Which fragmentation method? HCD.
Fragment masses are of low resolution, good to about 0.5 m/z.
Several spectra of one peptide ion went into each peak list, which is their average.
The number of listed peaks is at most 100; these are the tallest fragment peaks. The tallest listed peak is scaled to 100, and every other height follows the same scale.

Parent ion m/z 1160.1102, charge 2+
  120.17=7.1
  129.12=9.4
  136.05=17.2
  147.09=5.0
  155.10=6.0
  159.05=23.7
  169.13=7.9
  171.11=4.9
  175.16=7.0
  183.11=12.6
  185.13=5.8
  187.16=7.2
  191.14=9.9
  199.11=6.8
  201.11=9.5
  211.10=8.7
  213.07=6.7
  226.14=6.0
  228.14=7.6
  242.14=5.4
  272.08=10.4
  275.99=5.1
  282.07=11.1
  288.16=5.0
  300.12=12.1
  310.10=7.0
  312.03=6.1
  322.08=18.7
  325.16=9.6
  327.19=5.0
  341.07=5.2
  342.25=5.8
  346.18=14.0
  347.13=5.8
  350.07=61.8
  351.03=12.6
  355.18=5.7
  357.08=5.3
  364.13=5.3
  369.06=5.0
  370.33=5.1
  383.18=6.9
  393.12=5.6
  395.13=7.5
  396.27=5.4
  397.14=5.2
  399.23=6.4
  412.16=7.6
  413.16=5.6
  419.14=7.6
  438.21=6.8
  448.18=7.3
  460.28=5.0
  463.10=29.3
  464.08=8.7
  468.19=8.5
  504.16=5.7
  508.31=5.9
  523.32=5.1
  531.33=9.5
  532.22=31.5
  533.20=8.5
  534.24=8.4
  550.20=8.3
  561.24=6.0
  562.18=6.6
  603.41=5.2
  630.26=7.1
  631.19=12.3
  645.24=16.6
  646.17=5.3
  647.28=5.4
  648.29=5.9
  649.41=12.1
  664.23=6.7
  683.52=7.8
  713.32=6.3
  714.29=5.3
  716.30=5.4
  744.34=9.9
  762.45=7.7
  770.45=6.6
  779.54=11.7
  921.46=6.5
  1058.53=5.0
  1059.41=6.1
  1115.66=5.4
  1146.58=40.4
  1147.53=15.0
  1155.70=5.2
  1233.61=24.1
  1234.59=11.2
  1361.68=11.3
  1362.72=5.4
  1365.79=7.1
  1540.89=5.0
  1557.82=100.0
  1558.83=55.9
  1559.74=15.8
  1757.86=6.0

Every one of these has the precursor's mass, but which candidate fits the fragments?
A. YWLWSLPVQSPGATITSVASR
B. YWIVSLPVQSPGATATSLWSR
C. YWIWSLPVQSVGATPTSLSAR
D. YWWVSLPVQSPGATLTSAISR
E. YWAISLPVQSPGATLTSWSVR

B.

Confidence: confident
Fragment matches:
159.05 → imm W
175.16 → y1
322.08 → a2
350.07 → b2
351.03 → b2 isotope
448.18 → y3
463.10 → b3
464.08 → b3 isotope
561.24 → y4
562.18 → b4
630.26 → y5-H2O
631.19 → b5-H2O or y5-NH3
648.29 → y5
649.41 → b5
744.34 → b6-H2O
762.45 → b6
779.54 → y15^2
921.46 → y8
1058.53 → a9
1146.58 → y11
1147.53 → y11 isotope
1155.70 → b10-H2O
1233.61 → y12
1234.59 → y12 isotope
1361.68 → y13
1362.72 → y13 isotope
1557.82 → y15
1558.83 → y15 isotope
1757.86 → y17